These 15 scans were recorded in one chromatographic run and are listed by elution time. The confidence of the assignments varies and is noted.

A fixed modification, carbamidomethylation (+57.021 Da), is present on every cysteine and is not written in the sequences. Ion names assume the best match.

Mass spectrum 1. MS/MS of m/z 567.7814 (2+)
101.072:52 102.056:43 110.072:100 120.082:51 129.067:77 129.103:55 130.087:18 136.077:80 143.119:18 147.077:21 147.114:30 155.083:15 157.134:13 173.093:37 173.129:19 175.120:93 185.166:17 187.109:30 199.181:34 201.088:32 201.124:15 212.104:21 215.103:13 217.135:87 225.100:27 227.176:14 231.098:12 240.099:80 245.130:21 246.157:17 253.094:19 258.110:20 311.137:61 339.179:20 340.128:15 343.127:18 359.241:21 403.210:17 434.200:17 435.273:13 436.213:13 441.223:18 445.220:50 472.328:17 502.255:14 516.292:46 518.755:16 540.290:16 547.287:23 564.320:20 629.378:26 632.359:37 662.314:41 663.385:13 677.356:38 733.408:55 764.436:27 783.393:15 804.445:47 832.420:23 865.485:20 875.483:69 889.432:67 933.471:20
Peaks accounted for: Imm-E = 102.056, a2 = 173.093, y1 = 175.120, b2 = 201.088, y4 = 434.200, y5 = 547.287, y6 = 662.314, y8 = 832.420, y9 = 933.471
Interpretation: AETGIDLSGDR selected as M+1
Reliability: 0.90
Alternatives: none close
Mods: none
Share of listed intensity explained: 16%
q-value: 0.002
Protein's organism: Candida albicans

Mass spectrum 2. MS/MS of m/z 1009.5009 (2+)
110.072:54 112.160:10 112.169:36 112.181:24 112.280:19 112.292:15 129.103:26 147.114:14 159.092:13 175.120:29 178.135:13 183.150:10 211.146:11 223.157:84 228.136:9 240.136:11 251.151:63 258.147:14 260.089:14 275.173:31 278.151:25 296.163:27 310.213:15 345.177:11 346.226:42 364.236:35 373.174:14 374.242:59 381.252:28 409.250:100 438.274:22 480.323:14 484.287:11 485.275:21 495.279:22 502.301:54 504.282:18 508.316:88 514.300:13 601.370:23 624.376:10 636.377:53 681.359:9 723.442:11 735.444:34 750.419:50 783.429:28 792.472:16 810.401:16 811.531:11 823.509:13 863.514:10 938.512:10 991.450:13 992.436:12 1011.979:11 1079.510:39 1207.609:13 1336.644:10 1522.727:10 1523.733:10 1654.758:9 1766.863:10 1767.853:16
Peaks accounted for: Imm-H = 110.072, y1-H2O = 129.103, y1 = 147.114, Imm-W = 159.092, a2 = 223.157, b2 = 251.151, y2-NH3 = 258.147, y2 = 275.173, b3-H2O = 346.226, b3 = 364.236, b4 = 495.279, y4 = 504.282, b5 = 681.359, b6 = 810.401, b7 = 938.512, y9 = 1079.510, y10 = 1207.609, y11 = 1336.644, y12 = 1522.727, y12 13C = 1523.733, y14 = 1766.863, y14 13C = 1767.853
Interpretation: HILMWEKPYAEDTQQK selected as M+1
Reliability: 0.99
Alternatives: none close
Mods: none
Share of listed intensity explained: 36%
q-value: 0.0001
Protein's organism: Candida albicans

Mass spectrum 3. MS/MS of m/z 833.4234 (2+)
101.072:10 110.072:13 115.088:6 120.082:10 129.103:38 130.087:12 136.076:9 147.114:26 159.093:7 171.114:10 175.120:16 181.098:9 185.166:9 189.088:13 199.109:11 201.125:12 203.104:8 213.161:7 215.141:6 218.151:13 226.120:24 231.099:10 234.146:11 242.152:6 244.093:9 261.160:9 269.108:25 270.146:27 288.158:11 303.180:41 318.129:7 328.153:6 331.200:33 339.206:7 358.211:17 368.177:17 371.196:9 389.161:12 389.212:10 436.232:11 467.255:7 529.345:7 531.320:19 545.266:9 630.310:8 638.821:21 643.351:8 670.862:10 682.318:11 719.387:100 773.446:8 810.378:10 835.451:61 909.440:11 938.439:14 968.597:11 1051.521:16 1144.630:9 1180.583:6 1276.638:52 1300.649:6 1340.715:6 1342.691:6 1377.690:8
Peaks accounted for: Imm-Q = 101.072, Imm-Y = 136.076, y1 = 175.120, b2 = 189.088, b3-H2O = 270.146, b3 = 288.158, y2 = 303.180, internal PQL = 339.206, b4-H2O = 371.196, y10-NH3^2 = 630.310, y10^2 = 638.821, y5 = 682.318, y6 = 810.378, y7 = 938.439, y8 = 1051.521, y10 = 1276.638, y11 = 1377.690
Interpretation: TSVTPQLQQYTDQR selected as M+1
Reliability: 0.99
Alternatives: none close
Mods: none
Share of listed intensity explained: 29%
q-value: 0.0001
Protein's organism: Candida albicans

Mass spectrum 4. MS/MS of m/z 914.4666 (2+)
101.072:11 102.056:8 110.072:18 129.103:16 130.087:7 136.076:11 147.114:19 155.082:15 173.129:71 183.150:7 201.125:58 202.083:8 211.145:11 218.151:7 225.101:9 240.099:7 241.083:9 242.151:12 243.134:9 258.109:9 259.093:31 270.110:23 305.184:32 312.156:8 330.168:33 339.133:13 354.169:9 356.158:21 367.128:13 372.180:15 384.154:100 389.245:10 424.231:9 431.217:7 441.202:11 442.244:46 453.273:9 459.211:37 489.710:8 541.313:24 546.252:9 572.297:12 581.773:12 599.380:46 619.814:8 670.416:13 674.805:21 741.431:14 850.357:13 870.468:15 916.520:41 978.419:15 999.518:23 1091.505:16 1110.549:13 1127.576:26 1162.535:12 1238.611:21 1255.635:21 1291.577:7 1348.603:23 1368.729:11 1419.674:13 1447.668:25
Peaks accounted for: Imm-Q = 101.072, Imm-E = 102.056, Imm-H = 110.072, y1-H2O = 129.103, y1-NH3 = 130.087, y1 = 147.114, a2 = 173.129, b2 = 201.125, y2 = 218.151, internal HS = 225.101, internal QE-H2O = 240.099, internal EE-H2O = 241.083, internal LQ = 242.151, internal LE = 243.134, internal QE = 258.109, internal EE = 259.093, y3 = 305.184, b3-H2O = 312.156, b3 = 330.168, internal LEE-H2O = 354.169, internal LEE = 372.180, y4-H2O = 424.231, a4 = 431.217, b4-H2O = 441.202, y4 = 442.244, b4 = 459.211, y5 = 541.313, b5 = 572.297, y11-NH3^2 = 619.814, y7 = 741.431, y8 = 870.468, y9 = 999.518, y10-NH3 = 1110.549, y10 = 1127.576, y11-NH3 = 1238.611, y11 = 1255.635, y12 = 1368.729
Interpretation: SLEELQQEESIVHSAK selected as M+1
Reliability: 0.99
Alternatives: none close
Mods: none
Share of listed intensity explained: 57%
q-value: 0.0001
Protein's organism: Candida albicans

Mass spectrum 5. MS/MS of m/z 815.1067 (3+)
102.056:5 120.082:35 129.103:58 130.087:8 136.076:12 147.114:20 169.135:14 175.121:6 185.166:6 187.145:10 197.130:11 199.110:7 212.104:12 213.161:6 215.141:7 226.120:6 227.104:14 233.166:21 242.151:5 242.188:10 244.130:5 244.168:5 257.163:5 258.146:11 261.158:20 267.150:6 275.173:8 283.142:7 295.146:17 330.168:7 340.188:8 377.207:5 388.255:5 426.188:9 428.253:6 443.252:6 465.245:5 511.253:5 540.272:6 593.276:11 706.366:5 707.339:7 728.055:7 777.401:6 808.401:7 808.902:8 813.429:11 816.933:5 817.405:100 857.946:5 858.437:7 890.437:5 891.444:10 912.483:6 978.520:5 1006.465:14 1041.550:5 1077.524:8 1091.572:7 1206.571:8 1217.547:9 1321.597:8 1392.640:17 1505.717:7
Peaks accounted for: Imm-E = 102.056, Imm-F = 120.082, y1-H2O = 129.103, y1-NH3 = 130.087, y1 = 147.114, a2 = 233.166, y2-NH3 = 244.130, y4^2 = 244.168, b2 = 261.158, y19^3 = 728.055, y15^2 = 857.946, y8-NH3 = 912.483, y17^2 = 978.520, b19^2 = 1091.572
Interpretation: FLPELKPSKEETNNDVNLINK selected as M+1
Reliability: 0.85
Alternatives: none close
Mods: none
Share of listed intensity explained: 29%
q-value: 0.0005
Protein's organism: Candida albicans

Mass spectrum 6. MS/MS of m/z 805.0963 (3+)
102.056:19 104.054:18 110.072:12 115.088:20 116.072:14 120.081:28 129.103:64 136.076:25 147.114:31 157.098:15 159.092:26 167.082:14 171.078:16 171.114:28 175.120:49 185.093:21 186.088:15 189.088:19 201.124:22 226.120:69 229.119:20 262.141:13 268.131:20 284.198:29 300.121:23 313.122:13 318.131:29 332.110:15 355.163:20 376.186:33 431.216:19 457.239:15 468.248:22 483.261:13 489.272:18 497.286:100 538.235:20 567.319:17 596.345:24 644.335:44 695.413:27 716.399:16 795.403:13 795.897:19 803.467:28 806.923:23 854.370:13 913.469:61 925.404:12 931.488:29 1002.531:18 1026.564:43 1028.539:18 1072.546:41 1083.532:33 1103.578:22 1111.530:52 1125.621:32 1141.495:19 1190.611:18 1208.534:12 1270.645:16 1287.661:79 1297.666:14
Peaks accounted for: Imm-E = 102.056, y1-H2O = 129.103, y1 = 147.114, b2-H2O = 171.078, b2 = 189.088, y2 = 262.141, b3-H2O = 300.121, b3 = 318.131, internal PQE = 355.163, y3 = 376.186, b4 = 431.216, b8^2 = 457.239, internal PQEL = 468.248, internal KPQE = 483.261, y4 = 489.272, internal PQELV = 567.319, y12^2 = 644.335, y6 = 716.399, b8 = 913.469, y8 = 931.488, y9 = 1002.531, b9 = 1026.564, y10 = 1103.578, b10 = 1125.621, y11 = 1190.611, y12-NH3 = 1270.645, y12 = 1287.661
Interpretation: STEIKPQELVPSTASQNLLNDK selected as M+1
Reliability: 0.99
Alternatives: none close
Mods: none
Share of listed intensity explained: 44%
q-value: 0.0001
Protein's organism: Candida albicans

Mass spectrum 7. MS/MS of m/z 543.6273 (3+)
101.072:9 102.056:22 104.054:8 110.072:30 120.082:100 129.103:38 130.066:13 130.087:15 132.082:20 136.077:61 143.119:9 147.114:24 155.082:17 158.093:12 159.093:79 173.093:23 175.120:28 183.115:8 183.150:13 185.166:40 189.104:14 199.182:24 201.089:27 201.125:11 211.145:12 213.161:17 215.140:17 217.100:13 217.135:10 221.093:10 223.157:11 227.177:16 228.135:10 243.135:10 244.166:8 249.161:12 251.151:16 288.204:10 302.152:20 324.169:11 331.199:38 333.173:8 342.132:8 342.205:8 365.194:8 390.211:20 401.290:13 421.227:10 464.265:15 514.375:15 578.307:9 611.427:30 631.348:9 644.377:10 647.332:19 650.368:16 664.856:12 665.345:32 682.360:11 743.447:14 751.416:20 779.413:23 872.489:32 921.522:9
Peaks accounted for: Imm-H = 110.072, Imm-F = 120.082, y1-H2O = 129.103, y1-NH3 = 130.087, y1 = 147.114, a2 = 223.157, b2 = 251.151, internal PGF = 302.152, b6-H2O^2 = 324.169, y3 = 331.199, b6^2 = 333.173, b3 = 365.194, y7^2 = 390.211, b4 = 464.265, b5 = 578.307, b6-H2O = 647.332, b6 = 665.345, y6 = 682.360, y7 = 779.413
Interpretation: HINVNSIAPGFFPSK selected as M+1
Reliability: 0.99
Alternatives: none close
Mods: none
Share of listed intensity explained: 36%
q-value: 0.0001
Protein's organism: Candida albicans

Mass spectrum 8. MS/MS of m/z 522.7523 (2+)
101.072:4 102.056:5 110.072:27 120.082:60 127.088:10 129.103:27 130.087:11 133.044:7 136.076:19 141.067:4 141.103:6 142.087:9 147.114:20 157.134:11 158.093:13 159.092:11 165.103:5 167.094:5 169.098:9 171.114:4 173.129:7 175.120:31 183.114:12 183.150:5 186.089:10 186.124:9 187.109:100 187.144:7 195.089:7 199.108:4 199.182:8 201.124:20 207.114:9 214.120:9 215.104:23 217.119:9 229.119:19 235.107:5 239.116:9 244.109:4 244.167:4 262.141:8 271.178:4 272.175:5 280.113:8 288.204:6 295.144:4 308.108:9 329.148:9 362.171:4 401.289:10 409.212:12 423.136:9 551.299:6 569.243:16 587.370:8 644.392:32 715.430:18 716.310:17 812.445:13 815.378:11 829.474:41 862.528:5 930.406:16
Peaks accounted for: Imm-F = 120.082, y1-H2O = 129.103, y1-NH3 = 130.087, Imm-C(cam) = 133.044, y1 = 147.114, a2 = 201.124, b2 = 229.119, y2 = 262.141, internal DVF = 362.171, y3 = 409.212, internal CFD = 423.136, y4 = 569.243, y5 = 716.310, y6 = 815.378, y7 = 930.406
Interpretation: IDVFCFDK selected as M+1
Reliability: 0.99
Alternatives: none close
Mods: only the fixed ones
Share of listed intensity explained: 30%
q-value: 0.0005
Protein's organism: Candida albicans

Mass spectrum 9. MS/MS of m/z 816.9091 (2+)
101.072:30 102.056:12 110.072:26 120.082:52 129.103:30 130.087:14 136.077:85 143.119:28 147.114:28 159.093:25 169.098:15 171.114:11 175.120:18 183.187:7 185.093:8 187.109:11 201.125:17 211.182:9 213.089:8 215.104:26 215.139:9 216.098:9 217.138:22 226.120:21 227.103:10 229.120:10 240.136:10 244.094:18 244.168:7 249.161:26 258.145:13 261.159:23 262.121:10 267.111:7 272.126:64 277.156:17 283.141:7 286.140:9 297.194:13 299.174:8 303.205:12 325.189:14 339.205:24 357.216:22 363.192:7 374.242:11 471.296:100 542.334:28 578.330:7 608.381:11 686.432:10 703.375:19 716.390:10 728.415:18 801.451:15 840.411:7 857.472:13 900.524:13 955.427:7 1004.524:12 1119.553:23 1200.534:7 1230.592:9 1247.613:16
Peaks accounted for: Imm-Q = 101.072, Imm-E = 102.056, Imm-F = 120.082, y1-H2O = 129.103, y1-NH3 = 130.087, internal GI-CO = 143.119, y1 = 147.114, Imm-W = 159.093, internal AP = 169.098, internal GI = 171.114, a2 = 187.109, b2 = 215.104, internal QD-CO = 216.098, internal PAG = 226.120, internal APA = 240.136, internal QD = 244.094, b3 = 272.126, internal DGI = 286.140, internal GIQ = 299.174, y3 = 303.205, internal PAGV = 325.189, y4-NH3 = 357.216, y4 = 374.242, y5 = 471.296, y6 = 542.334, y7 = 728.415, y9 = 1004.524, y10 = 1119.553, y11-NH3 = 1230.592, y11 = 1247.613
Interpretation: VDGIQDFEWAPAGVK selected as M+1
Reliability: 0.99
Alternatives: none close
Mods: none
Share of listed intensity explained: 58%
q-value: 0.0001
Protein's organism: Candida albicans

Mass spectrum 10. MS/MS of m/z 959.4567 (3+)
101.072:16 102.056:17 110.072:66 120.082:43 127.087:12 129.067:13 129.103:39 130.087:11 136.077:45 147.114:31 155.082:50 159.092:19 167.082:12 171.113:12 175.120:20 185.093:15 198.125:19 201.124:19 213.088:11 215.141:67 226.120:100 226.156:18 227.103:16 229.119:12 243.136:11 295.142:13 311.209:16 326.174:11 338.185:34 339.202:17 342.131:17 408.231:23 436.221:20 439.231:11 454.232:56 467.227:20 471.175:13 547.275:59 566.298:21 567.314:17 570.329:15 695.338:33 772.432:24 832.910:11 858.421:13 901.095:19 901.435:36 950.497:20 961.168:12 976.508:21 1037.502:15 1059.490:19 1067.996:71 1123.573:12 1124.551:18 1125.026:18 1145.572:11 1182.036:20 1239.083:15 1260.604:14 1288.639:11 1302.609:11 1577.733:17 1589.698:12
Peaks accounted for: Imm-Q = 101.072, Imm-E = 102.056, Imm-H = 110.072, Imm-F = 120.082, y1-H2O = 129.103, y1-NH3 = 130.087, y1 = 147.114, internal PGA = 226.120, internal DLP = 326.174, y6^2 = 338.185, internal PGAL = 339.202, internal PGALD = 454.232, internal PEED = 471.175, y5 = 547.275, internal PGALDL = 567.314, y12^2 = 695.338, y7 = 772.432, y14^2 = 832.910, y24^3 = 901.095, y24^3 13C = 901.435, y9 = 976.508, y18-NH3^2 = 1059.490, y18^2 = 1067.996, y10 = 1123.573, y19^2 = 1124.551, y20^2 = 1182.036, y23^2 = 1302.609
Interpretation: SSPGALDLPEEDFQEHFGFPKPSTDK selected as M+1
Reliability: 0.90
Alternatives: none close
Mods: none
Share of listed intensity explained: 55%
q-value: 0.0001
Protein's organism: Candida albicans

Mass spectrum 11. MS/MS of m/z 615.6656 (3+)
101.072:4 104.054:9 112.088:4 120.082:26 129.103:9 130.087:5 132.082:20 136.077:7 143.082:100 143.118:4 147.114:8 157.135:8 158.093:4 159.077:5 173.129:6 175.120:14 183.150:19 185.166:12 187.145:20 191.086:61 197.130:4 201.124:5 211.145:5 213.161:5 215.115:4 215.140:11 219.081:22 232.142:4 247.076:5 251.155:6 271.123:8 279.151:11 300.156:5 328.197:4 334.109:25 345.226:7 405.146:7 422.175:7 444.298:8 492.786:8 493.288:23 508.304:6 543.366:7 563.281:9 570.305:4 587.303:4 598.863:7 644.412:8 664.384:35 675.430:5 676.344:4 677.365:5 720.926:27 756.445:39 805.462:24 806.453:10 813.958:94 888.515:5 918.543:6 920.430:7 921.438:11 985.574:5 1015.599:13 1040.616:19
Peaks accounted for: Imm-M = 104.054, Imm-R-NH3 = 112.088, y1-NH3 = 158.093, internal TV-CO = 173.129, y1 = 175.120, internal VL-CO = 185.166, internal LT-CO = 187.145, a2 = 191.086, internal LT-H2O = 197.130, internal TV = 201.124, internal VL = 213.161, y2-NH3 = 215.115, internal LT = 215.140, b2 = 219.081, y2 = 232.142, internal MD = 247.076, internal DAI = 300.156, y3-NH3 = 328.197, b3 = 334.109, y3 = 345.226, b4 = 405.146, y4 = 444.298, y5 = 543.366, y11^2 = 598.863, y6 = 644.412, y12^2 = 664.384, y13^2 = 720.926, y14^2 = 756.445, y15^2 = 813.958, y10 = 1040.616
Interpretation: SMDAIMRPGELTVVLGR
Reliability: 0.99
Alternatives: none close
Mods: none
Share of listed intensity explained: 55%
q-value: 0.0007

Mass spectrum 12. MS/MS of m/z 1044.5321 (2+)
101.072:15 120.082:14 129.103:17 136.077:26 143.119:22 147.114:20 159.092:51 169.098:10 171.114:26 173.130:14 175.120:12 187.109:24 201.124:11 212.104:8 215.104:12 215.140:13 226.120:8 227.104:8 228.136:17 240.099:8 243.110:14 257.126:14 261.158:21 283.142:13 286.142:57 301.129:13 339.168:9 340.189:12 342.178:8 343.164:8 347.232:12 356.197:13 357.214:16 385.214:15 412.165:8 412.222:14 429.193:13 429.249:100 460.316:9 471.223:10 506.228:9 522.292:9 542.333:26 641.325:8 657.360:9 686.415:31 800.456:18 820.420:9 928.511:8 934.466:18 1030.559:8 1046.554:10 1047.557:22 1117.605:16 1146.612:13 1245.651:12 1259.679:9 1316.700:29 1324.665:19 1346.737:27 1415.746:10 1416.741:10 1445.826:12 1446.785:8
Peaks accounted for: Imm-Q = 101.072, y1-H2O = 129.103, y1 = 147.114, Imm-W = 159.092, a2 = 215.140, internal PEL = 340.189, internal N(deam)QV = 343.164, y3 = 347.232, y4 = 460.316, y6 = 686.415, y7 = 800.456, y9 = 1030.559, y10 = 1117.605, y11 = 1245.651, y12 = 1316.700, y13 = 1415.746, y13 13C = 1416.741
Interpretation: EIWN(deam)QVAQSMVNPELTVK selected as M+1
Reliability: 0.75
Alternatives: EIWNQ(deam)VAQSMVNPELTVK selected as M+1 [0.10]
Protein's organism: Candida albicans

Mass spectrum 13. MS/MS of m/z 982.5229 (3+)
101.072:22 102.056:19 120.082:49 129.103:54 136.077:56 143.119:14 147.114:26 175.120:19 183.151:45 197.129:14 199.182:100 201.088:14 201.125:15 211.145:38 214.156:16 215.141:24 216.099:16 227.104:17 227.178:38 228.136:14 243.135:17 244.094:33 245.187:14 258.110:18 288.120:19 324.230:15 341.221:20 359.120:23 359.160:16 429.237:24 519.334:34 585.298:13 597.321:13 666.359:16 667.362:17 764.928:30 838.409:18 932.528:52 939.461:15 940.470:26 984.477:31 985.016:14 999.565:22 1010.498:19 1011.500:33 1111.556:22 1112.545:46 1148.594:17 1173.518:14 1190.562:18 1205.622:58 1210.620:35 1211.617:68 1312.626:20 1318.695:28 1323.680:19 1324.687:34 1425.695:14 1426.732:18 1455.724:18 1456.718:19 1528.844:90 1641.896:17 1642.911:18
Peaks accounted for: Imm-Q = 101.072, Imm-E = 102.056, Imm-F = 120.082, y1-H2O = 129.103, y1 = 147.114, a2 = 199.182, b2 = 227.178, internal ILP = 324.230, b3 = 341.221, internal NED = 359.120, y4 = 519.334, b5 = 585.298, y14^2 = 764.928, y8 = 932.528, y10 = 1148.594, b10-NH3 = 1173.518, y11 = 1205.622, y12 = 1318.695, y14 = 1528.844
Interpretation: LINEDFNSEQILPILGSEPTNTPFKK selected as M+1
Reliability: 0.90
Alternatives: none close
Mods: none
Share of listed intensity explained: 40%
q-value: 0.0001
Protein's organism: Candida albicans

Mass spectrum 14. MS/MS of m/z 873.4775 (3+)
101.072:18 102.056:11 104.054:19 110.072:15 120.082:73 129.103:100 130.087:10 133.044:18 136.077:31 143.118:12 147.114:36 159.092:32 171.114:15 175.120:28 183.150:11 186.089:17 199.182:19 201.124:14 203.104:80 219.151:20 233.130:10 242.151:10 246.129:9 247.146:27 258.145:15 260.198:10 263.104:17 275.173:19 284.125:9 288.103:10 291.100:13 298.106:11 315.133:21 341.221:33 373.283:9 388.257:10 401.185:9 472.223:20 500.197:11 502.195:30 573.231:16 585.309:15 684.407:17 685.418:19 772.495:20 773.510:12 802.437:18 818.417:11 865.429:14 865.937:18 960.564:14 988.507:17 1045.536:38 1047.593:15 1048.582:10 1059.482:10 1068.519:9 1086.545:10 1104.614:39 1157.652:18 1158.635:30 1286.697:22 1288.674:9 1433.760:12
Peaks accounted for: Imm-E = 102.056, Imm-M = 104.054, y1-H2O = 129.103, y1-NH3 = 130.087, Imm-C(cam) = 133.044, y1 = 147.114, a2 = 199.182, y2 = 260.198, y3 = 373.283, y8 = 772.495, y10 = 960.564, y11 = 1047.593, y12 = 1104.614
Interpretation: LLKPGEIGLTSMCIGSGMGAASILIK selected as M+1
Reliability: 0.90
Alternatives: none close
Mods: only the fixed ones
Share of listed intensity explained: 25%
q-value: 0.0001
Protein's organism: Candida albicans

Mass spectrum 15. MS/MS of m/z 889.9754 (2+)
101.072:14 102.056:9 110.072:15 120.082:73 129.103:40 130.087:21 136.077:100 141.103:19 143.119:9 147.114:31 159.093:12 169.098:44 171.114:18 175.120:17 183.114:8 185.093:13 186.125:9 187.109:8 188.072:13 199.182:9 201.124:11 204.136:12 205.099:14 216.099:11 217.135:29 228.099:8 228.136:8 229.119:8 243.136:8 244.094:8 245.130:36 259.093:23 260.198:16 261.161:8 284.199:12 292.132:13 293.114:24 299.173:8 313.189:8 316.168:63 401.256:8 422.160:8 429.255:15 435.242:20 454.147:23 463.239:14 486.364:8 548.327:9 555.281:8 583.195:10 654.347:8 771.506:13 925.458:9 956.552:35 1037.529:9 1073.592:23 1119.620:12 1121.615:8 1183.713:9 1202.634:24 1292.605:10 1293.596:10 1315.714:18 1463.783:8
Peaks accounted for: Imm-Q = 101.072, Imm-E = 102.056, Imm-F = 120.082, y1-H2O = 129.103, y1-NH3 = 130.087, y1 = 147.114, a2 = 217.135, b2 = 245.130, y2 = 260.198, b3 = 316.168, internal PAFL = 429.255, a4 = 435.242, b4 = 463.239, y4 = 486.364, y10 = 1073.592, y11 = 1202.634, y12 = 1315.714
Interpretation: FPAFLEGTDAQDLLIK selected as M+1
Reliability: 0.99
Alternatives: none close
Mods: none
Share of listed intensity explained: 40%
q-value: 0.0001
Protein's organism: Candida albicans

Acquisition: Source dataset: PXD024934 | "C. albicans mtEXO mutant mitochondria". Biological source: Candida albicans. Isolated mitochondria; filter-aided sample preparation with trypsin digestion on 30 kDa spin filters; LC-MS/MS on an LTQ Orbitrap Elite. Sample conditions: material: isolated mitochondria; extract: FASP trypsin digest. The protease here was trypsin. Precursors were fragmented using HCD; instrument: LTQ Orbitrap Elite.